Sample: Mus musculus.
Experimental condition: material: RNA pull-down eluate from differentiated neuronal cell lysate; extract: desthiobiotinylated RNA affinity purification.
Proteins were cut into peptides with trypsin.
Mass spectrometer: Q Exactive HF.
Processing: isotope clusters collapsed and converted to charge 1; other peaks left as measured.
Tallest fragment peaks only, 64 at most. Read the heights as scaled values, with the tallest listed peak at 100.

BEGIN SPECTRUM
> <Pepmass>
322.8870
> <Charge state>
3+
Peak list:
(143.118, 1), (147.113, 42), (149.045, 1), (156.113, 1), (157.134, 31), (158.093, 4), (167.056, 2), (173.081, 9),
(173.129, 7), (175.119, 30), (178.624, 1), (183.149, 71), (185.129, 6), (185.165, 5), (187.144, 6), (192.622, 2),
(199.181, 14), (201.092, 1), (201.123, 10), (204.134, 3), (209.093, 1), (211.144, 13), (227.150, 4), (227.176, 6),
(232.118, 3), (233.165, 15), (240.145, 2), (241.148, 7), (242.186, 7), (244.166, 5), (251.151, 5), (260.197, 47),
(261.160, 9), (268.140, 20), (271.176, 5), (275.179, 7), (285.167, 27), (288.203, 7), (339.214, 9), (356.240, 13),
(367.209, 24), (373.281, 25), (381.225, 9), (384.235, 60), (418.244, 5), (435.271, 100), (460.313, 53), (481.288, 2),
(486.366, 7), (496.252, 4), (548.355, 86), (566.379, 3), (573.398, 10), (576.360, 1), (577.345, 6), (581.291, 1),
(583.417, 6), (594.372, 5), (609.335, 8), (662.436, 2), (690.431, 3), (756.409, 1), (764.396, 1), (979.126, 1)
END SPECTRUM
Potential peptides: {"QRVPILLK": 0.99}
Mods: none
Elemental formula: C45H83N13O10
Calculated mass: 965.6386 Da
Error: +0.6 ppm
Bonds covered: 6 of 7
Protein's organism: Mus musculus
Neutral mass: 965.639 Da
Peaks accounted for: 147.113 (y1); 187.144 (y3²⁺); 192.622 (b3²⁺); 241.148 (b4²⁺); 242.186 (y2-H2O); 260.197 (y2); 268.140 (b2-NH3); 285.167 (b2); 356.240 (a3); 367.209 (b3-NH3); 373.281 (y3); 384.235 (b3); 481.288 (b4); 486.366 (y4); 566.379 (a5); 576.360 (b5-H2O); 577.345 (b5-NH3); 583.417 (y5); 594.372 (b5); 690.431 (b6-NH3)